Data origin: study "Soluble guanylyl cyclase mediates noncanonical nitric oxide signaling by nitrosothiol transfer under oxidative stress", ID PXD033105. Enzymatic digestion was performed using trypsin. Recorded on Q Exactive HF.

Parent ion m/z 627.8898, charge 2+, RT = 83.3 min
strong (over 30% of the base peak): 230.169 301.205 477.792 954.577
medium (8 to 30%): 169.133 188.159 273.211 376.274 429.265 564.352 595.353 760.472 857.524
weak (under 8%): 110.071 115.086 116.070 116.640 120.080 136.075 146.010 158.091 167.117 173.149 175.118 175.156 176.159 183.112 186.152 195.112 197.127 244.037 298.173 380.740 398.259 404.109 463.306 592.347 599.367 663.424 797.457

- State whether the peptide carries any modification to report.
  Yes. Modification entry: a TMT 6/10/11-plex tag on the N-terminus and a TMT 6/10/11-plex tag on K8.

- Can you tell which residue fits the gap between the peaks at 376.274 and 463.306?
  The difference is 87.032, which corresponds to serine (S), residue mass 87.032.

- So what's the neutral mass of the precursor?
  M = (m/z − 1.00728) × 2 = 1253.765 Da.

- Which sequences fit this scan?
  (tmt)-APPPVTSK(tmt)
Chance of being right: 0.99

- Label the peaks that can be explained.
  int PP-CO at 167.117 | int PV-CO at 169.133 | int PP at 195.112 | int PV at 197.127 | tag ion at 230.169 | a1 at 273.211 | int PVT at 298.173 | b1 at 301.205 | y1 at 376.274 | y5 2+ at 380.740 | b2 at 398.259 | y6 2+ at 429.265 | y2 at 463.306 | y7 2+ at 477.792 | y3 at 564.352 | y4 at 663.424 | y5 at 760.472 | y6 at 857.524 | y7 at 954.577